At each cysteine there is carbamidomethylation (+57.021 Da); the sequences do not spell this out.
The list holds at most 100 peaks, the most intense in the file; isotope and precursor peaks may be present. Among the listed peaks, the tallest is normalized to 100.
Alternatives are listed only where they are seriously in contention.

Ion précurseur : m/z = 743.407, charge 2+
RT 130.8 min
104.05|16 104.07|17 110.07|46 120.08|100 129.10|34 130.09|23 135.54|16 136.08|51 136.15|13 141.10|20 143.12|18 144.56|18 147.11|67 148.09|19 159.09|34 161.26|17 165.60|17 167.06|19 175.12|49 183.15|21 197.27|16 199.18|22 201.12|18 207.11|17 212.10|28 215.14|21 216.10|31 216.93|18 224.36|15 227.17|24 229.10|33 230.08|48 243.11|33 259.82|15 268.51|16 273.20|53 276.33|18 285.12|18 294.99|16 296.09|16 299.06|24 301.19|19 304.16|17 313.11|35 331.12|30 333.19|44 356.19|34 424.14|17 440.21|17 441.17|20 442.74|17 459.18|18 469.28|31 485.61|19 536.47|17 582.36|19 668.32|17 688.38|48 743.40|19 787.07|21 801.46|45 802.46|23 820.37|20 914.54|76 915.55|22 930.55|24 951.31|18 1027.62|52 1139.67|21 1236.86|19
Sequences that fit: {"DNTQLLINQIWK": "near certain, 99%"}
Matched intensity: 38%; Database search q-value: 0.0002; Taxon: Dicentrarchus labrax; Neutral mass: 1484.799 Da; Residues whose order the peaks leave open: D1-N2, N8-I10
Annotation:
147.11: y1
333.19: y2
688.38: y5
801.46: y6
914.54: y7
1027.62: y8
230.08: b2
331.12: b3
459.18: b4
129.10: y1-18
130.09: y1-17
313.11: b3-18
441.17: b4-18
668.32: b6-17
743.40: precursor(2+)
356.19: internal INQ
469.28: internal LINQ
159.09: imm. W
802.46: y6 isotope
915.55: y7 isotope

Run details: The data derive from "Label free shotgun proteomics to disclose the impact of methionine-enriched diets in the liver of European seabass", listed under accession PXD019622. The sample comes from Dicentrarchus labrax. Enzyme used for proteolysis: trypsin. Spectrometer: Q Exactive.